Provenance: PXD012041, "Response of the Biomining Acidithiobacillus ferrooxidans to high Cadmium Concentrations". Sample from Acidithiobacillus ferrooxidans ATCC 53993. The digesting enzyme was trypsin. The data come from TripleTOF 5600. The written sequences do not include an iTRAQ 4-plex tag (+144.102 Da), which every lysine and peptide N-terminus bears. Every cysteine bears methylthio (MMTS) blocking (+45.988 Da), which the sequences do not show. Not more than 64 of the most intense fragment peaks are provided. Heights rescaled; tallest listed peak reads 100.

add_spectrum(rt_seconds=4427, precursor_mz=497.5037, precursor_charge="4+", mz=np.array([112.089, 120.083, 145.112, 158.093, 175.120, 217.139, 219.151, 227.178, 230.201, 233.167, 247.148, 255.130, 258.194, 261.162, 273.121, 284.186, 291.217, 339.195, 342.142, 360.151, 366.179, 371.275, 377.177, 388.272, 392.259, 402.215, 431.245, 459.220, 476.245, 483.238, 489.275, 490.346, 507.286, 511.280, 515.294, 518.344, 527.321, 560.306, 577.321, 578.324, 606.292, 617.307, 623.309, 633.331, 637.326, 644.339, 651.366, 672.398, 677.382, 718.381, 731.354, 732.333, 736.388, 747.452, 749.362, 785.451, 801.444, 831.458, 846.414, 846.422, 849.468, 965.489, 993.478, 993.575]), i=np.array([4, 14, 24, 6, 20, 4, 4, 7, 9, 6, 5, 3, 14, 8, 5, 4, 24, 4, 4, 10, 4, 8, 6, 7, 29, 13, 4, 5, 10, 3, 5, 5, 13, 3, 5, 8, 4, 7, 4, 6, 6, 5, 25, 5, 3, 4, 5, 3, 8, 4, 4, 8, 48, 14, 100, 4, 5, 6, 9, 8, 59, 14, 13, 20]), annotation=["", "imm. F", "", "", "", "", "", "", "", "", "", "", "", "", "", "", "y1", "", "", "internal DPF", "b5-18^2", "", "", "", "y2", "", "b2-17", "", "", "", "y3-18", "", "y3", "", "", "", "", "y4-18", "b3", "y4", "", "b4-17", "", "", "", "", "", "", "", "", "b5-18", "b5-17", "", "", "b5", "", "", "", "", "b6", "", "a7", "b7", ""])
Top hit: RFEGDPFISDTADTK (prob. 0.99)
Chemical formula: C82[13C]6H135N21[15N]2O29
Mass error: -4.1 ppm
Matched intensity: 38%
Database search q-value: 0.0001
Protein match: Uncharacterized protein (DN052_07885, A0A2W1K320)
Precursor neutral mass: 1985.986 Da